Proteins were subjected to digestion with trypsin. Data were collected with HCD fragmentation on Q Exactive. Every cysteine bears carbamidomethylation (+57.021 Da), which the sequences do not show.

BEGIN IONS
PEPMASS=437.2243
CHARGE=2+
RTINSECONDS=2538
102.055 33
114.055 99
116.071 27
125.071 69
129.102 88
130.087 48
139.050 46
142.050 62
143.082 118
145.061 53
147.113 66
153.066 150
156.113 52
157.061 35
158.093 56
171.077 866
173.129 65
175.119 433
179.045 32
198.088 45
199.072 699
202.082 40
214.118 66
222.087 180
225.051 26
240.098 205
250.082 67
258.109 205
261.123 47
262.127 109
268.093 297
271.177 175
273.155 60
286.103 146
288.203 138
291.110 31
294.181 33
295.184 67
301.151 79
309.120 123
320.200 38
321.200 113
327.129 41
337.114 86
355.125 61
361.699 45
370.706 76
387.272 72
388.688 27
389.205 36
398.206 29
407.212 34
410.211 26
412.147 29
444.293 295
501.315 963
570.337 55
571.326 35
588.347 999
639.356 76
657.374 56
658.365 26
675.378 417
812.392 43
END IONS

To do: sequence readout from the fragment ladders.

With m/z 437.2243 and charge 2+, the precursor has a neutral mass of 872.434 Da.

y ions: C-terminus first, starting mass water plus a proton (19.018):
y1 175.119: +156.101 = R
y2 288.203: +113.084 = L/I
y3 387.272: +99.069 = V
y4 444.293: +57.021 = G
y5 501.315: +57.022 = G
y6 588.347: +87.032 = S
y7 675.378: +87.031 = S
From the end of the y ladder to the whole peptide (MH+): 198.06 = a gap that this step does not resolve

b ladder as read from the N-terminus, with a proton (1.007) as the base:
b1 142.050: +141.043 = D with the terminal +26.02
b2 199.072: +57.022 = G
b3 286.103: +87.031 = S

Peptide match [Delta:H(2)C(2)]-DGSSGGVIR; calc. mass 872.435 Da. The masses do not tell L from I, so that choice is not read from the ladders.

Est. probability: 0.90
Peak identities: 114.055 is a(1) | 142.050 is b(1) | 145.061 is internal GS | 158.093 is y(1)-17 | 171.077 is a(2) | 175.119 is y(1) | 199.072 is b(2) | 202.082 is internal SGG | 214.118 is internal GGV | 258.109 is a(3) | 268.093 is b(3)-18 | 271.177 is y(2)-17 | 286.103 is b(3) | 288.203 is y(2) | 301.151 is internal SGGV | 355.125 is b(4)-18 | 387.272 is y(3) | 412.147 is b(5)-18 | 444.293 is y(4) | 501.315 is y(5) | 570.337 is y(6)-18 | 588.347 is y(6) | 657.374 is y(7)-18 | 675.378 is y(7)